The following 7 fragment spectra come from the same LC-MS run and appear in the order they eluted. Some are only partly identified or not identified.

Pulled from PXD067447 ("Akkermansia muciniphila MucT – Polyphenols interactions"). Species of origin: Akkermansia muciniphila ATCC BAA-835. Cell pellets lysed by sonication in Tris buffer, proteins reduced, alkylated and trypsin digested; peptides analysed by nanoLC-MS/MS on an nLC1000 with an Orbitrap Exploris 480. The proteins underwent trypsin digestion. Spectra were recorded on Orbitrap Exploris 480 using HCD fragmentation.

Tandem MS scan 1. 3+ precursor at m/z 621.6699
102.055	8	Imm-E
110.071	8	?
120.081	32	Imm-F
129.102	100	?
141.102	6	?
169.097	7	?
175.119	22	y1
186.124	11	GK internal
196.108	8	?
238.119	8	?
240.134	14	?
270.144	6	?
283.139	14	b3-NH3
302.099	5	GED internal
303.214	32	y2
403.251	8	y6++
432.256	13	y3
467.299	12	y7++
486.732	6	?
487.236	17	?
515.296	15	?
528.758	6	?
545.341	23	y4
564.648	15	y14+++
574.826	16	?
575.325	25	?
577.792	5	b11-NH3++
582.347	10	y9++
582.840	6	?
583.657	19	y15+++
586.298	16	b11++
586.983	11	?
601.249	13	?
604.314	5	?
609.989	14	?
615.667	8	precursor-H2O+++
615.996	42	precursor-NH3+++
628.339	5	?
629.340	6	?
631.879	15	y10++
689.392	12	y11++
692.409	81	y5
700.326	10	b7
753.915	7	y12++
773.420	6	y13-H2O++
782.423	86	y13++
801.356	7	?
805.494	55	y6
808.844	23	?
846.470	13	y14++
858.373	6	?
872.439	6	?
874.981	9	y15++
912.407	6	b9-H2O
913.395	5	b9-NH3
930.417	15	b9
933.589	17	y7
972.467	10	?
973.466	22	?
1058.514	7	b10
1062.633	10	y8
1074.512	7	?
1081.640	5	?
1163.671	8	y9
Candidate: NGKGEDVTEKIFLEKR
Reliability: 0.99
Runners-up: none
Theoretical neutral mass: 1861.9898 Da
Matched intensity: 63%
Backbone bonds with an ion: 15 of 15

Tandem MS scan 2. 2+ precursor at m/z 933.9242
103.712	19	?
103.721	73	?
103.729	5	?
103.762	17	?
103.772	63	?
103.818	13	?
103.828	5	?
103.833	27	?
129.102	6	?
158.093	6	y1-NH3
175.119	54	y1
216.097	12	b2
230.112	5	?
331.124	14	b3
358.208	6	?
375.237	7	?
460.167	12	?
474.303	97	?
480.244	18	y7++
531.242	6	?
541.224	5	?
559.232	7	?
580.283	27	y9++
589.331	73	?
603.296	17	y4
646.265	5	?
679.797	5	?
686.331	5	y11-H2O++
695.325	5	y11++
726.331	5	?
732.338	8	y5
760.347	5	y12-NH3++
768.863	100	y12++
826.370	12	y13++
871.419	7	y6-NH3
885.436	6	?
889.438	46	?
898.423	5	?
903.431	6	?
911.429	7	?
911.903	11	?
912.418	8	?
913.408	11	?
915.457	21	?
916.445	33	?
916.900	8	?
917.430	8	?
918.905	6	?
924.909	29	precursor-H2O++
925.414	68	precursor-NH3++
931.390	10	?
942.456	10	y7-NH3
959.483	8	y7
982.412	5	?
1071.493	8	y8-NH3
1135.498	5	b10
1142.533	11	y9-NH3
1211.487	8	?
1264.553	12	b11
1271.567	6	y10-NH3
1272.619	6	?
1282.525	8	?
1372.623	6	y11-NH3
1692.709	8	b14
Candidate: SQDFTEAEAREWQNR
Reliability: 0.99
Runners-up: none
Theoretical neutral mass: 1865.8293 Da
Matched intensity: 41%
Backbone bonds with an ion: 8 of 14

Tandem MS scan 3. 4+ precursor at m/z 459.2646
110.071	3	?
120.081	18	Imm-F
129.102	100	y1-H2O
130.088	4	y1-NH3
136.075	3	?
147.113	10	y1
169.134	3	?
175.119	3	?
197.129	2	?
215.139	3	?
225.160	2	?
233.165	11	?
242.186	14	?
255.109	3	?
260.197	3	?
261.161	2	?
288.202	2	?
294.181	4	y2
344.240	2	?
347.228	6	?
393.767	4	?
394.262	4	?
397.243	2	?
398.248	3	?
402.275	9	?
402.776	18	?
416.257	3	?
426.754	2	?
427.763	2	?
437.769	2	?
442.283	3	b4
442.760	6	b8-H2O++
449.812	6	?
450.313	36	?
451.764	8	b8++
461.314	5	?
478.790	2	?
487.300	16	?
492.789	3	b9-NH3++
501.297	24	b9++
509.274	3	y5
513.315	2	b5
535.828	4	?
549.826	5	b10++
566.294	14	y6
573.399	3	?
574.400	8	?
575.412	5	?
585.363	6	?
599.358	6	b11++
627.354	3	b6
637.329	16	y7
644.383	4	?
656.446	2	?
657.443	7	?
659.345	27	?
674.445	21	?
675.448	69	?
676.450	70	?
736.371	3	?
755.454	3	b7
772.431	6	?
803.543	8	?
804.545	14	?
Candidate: RATIANKFVPVAGGSAFK
Reliability: 0.99
Runners-up: none
Theoretical neutral mass: 1833.0261 Da
Matched intensity: 35%
Backbone bonds with an ion: 12 of 17

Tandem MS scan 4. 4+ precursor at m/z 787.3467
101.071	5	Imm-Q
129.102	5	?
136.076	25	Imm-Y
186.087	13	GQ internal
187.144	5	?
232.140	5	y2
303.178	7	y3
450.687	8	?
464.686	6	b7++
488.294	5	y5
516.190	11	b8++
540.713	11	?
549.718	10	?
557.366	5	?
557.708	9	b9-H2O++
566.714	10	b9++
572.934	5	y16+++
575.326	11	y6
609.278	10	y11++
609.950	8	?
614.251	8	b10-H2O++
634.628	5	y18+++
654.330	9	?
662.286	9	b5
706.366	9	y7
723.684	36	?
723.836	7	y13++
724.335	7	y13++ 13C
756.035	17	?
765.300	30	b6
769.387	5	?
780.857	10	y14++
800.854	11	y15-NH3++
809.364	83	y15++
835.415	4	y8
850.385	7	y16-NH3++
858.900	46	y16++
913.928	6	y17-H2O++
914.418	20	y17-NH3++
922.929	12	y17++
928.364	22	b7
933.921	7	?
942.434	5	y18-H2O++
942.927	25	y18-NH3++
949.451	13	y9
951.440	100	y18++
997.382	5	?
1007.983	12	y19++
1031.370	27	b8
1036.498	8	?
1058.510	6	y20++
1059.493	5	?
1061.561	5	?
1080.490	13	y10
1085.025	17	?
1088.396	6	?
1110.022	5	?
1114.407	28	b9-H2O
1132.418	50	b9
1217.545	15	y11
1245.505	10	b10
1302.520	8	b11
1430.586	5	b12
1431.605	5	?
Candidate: RFNEDCYCTIGQVGNTQHMNEMSGKAGR
Reliability: 0.99
Runners-up: none
Theoretical neutral mass: 3145.3586 Da
Matched intensity: 80%
Backbone bonds with an ion: 20 of 27

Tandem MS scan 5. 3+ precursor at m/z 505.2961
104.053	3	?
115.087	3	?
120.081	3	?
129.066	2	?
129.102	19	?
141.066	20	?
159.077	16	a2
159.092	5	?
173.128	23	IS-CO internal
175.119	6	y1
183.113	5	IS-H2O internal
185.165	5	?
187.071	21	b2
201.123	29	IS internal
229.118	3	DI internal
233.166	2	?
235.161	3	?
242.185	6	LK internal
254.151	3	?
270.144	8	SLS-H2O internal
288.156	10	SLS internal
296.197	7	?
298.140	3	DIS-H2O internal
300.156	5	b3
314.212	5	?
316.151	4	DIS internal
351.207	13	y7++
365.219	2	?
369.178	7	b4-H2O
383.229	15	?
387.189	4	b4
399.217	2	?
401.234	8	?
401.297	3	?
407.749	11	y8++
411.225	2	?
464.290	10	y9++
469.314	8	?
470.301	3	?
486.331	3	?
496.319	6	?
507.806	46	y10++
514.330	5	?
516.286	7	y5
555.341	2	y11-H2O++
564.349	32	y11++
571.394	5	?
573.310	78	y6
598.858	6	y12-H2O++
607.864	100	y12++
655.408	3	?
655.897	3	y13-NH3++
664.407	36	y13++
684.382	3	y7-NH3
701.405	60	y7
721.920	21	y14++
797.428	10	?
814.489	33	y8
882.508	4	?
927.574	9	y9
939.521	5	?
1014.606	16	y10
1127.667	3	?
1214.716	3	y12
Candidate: ADISLSLLKGGNLGR
Reliability: 0.99
Runners-up: none
Theoretical neutral mass: 1512.8624 Da
Matched intensity: 79%
Backbone bonds with an ion: 11 of 14

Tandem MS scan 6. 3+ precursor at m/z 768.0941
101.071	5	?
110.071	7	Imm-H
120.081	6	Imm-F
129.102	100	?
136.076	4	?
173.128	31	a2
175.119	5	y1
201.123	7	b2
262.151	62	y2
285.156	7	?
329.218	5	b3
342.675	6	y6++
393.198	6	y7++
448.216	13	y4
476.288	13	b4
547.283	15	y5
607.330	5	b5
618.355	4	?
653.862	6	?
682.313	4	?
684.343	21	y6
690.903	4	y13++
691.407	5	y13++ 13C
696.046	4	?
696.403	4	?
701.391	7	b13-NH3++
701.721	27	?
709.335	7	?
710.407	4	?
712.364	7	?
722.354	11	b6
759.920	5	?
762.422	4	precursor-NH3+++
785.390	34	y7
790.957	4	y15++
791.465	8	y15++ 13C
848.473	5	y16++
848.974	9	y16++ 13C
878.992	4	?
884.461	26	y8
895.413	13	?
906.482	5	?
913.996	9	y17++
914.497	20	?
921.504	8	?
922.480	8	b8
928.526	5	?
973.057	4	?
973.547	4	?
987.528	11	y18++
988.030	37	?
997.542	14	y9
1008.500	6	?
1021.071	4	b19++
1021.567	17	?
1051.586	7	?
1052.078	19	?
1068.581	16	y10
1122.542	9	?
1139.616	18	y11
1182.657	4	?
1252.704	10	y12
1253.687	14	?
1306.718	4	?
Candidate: SIKFMDSLKLAAIVTHVADSR
Reliability: 0.99
Runners-up: none
Theoretical neutral mass: 2301.2515 Da
Matched intensity: 53%
Backbone bonds with an ion: 17 of 20

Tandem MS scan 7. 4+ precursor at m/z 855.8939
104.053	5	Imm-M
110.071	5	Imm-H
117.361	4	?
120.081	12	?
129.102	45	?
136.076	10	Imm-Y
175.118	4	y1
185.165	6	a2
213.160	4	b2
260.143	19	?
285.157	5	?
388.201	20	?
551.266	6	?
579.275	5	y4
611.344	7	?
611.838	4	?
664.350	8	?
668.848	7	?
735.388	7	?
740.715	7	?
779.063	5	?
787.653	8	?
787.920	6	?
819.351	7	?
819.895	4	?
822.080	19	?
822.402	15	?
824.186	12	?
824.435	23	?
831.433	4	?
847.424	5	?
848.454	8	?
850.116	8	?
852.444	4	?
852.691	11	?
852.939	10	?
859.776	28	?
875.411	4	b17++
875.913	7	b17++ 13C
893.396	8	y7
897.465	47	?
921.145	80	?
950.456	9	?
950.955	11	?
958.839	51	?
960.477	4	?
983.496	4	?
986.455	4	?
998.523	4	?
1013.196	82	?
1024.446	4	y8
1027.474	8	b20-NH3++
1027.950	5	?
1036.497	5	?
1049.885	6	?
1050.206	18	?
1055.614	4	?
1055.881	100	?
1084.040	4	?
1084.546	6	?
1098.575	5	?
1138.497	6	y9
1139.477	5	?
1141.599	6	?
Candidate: IVGDTMGNYHPHGDAAIYGTLVNMAQDWSMR
Reliability: 0.60
Runners-up: none